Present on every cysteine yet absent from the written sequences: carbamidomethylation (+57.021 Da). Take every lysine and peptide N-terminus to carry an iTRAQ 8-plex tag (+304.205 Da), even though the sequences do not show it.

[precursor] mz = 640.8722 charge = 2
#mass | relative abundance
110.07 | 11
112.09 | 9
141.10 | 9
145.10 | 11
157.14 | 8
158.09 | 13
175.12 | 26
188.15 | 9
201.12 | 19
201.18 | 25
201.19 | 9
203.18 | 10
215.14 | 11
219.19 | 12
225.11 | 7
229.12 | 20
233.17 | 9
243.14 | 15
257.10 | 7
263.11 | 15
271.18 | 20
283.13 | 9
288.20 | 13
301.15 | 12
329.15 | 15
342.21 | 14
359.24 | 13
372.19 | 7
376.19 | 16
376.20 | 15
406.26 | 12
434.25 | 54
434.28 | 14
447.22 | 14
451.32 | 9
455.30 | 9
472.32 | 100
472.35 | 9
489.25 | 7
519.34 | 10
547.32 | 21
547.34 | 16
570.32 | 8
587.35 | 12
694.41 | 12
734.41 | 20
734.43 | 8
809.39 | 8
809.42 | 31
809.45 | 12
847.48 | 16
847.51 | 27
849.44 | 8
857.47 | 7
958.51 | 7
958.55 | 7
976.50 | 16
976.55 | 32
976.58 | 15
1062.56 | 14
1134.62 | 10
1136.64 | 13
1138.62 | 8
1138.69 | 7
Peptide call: ELFDLALR [secure]
PTMs: only the fixed ones; Calculated monoisotopic mass: 1279.7443 Da; Backbone bonds with an ion: 7 of 7; Organism: Rattus norvegicus; Order not fixed by the main ion series: none
Fragment annotation: 175.12 is y1; 288.20 is y2; 359.24 is y3; 472.32 is y4; 587.35 is y5; 734.41 is y6; 847.51 is y7; 434.25 is b1; 547.34 is b2; 694.41 is b3; 809.42 is b4; 158.09 is y1-NH3; 271.18 is y2-NH3; 342.21 is y3-NH3; 455.30 is y4-NH3; 570.32 is y5-NH3; 406.26 is a1; 519.34 is a2; 376.19 is int LFD; 447.22 is int FDLA; 112.09 is imm(R-NH3)

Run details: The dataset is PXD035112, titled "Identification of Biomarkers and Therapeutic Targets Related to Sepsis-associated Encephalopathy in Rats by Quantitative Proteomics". Organism: Rattus norvegicus. Sample conditions: strain: Sprague-Dawley; material: whole brain tissue; time: 24 h after surgery; mixed groups: cecal ligation and puncture sepsis and sham surgery. Digestion enzyme: trypsin. The instrument was TripleTOF 5600.